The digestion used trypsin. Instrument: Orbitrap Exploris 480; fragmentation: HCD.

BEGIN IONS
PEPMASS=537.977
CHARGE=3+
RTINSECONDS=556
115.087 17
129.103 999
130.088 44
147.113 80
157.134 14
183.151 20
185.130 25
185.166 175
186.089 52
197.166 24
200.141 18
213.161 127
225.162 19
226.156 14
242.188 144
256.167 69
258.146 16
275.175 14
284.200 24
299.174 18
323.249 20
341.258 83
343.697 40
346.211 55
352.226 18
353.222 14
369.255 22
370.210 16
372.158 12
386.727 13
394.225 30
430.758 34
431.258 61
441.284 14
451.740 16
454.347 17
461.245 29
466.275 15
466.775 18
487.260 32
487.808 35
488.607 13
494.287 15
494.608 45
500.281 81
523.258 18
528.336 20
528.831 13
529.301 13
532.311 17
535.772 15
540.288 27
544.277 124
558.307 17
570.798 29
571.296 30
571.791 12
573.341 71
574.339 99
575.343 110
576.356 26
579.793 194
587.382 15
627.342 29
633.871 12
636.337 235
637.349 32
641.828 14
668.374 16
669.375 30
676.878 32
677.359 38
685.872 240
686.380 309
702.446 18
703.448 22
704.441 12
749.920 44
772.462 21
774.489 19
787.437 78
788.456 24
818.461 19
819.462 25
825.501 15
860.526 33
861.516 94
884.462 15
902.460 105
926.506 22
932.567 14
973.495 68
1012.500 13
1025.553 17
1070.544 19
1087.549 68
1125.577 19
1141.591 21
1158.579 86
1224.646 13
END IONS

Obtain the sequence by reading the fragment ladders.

With m/z 537.977 and charge 3+, the precursor has a neutral mass of 1610.909 Da.

y series, reading in from the C-terminus, initial value water plus a proton (19.018):
y1 147.113: +128.095 = K
y2 275.175: +128.062 = Q
y3 346.211: +71.036 = A
y4 461.245: +115.034 = D
y6 686.380: +225.135 = a mass that would fit K + P
y7 787.437: +101.057 = T
y8 902.460: +115.023 = D
y9 973.495: +71.035 = A
y10 1087.549: +114.054 = N
y11 1158.579: +71.030 = A
From the end of the y ladder to the whole peptide (MH+): 453.34 = a gap, left open

b series, N-terminal residue first, counted from a proton (1.007):
b2 242.188: +241.181 = a mass that would fit K + L/I
b3 341.258: +99.070 = V
b4 454.347: +113.089 = L/I
b 825.501: +371.154 = a gap, left open

These singly charged ions give only part of the sequence: <gap 241.181>VLANADT<gap 225.135>DAQK. Any L could be I.

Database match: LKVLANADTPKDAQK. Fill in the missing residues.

LK accounts for the 241.181 gap (calc. 241.179).
PK accounts for the 225.135 gap (calc. 225.148).
Total: 1610.899 Da calculated, 1610.909 Da from the precursor.

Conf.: 99%
Annotation:
ion	m/z
y1	147.11
y2	275.18
y3	346.21
y4	461.25
y6	686.38
y6^2	343.70
y7	787.44
y7^2	394.23
y8	902.46
y8^2	451.74
y9	973.50
y9^2	487.26
y10	1087.55
y10^2	544.28
y11	1158.58
y11^2	579.79
y12^2	636.34
y13^2	685.87
y14^2	749.92
y14^3	500.28
b2	242.19
b3	341.26
b4	454.35
b8	825.50
b11^2	576.36
b12^2	633.87
b13^2	669.38
y1-H2O	129.10
y1-NH3	130.09
y2-NH3	258.15
y6-H2O	668.37
y8-H2O	884.46
y10-NH3^2	535.77
y11-H2O^2	570.80
y12-H2O^2	627.34
y13-H2O^2	676.88
y13-NH3^2	677.36
b2-NH3	225.16
b3-H2O	323.25
prec-NH3^3	532.31
int LA-CO	157.13
int LA	185.13
int VL-CO	185.17
int AN	186.09
int VL	213.16
int PK	226.16
int VLA	284.20
int LAN	299.17
int LANA	370.21
y11-H2O^2 iso1	571.30